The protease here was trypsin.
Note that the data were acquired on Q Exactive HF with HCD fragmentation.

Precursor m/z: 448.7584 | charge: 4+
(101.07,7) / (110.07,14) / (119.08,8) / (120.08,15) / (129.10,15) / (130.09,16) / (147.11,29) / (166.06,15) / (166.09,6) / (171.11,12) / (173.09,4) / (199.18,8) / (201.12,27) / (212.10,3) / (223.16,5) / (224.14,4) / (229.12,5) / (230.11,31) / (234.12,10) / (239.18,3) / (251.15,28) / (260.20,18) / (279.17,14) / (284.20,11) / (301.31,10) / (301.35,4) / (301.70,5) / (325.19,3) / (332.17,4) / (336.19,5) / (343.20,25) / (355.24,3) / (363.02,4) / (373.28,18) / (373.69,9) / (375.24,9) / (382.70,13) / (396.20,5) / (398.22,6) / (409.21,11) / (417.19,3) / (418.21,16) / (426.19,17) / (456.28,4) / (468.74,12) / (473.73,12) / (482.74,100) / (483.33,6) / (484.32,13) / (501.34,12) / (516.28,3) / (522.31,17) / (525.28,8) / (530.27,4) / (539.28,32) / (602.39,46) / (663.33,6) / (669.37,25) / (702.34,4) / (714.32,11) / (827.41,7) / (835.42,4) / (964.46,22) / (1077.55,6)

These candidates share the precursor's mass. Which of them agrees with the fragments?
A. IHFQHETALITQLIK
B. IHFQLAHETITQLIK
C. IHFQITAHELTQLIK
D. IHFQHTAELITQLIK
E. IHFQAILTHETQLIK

Pick D, IHFQHTAELITQLIK.

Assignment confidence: 99%
Peaks accounted for: 101.07 -> imm. Q, 110.07 -> imm. H, 120.08 -> imm. F, 129.10 -> y1-H2O, 130.09 -> y1-NH3, 147.11 -> y1, 173.09 -> internal TA, 212.10 -> internal TQ-H2O, 223.16 -> a2, 230.11 -> internal TQ, 251.15 -> b2, 260.20 -> y2, 301.70 -> y5 2+, 325.19 -> internal ITQ-H2O, 332.17 -> b5 2+, 343.20 -> internal ITQ, 355.24 -> internal QLI, 373.28 -> y3, 373.69 -> b6-H2O 2+, 382.70 -> b6 2+, 398.22 -> b3, 409.21 -> b7-H2O 2+, 418.21 -> b7 2+, 456.28 -> internal LITQ, 473.73 -> b8-H2O 2+, 482.74 -> b8 2+, 483.33 -> y4-H2O, 484.32 -> y4-NH3, 501.34 -> y4, 530.27 -> b9-H2O 2+, 539.28 -> b9 2+, 602.39 -> y5, 663.33 -> b5, 835.42 -> b7, 964.46 -> b8, 1077.55 -> b9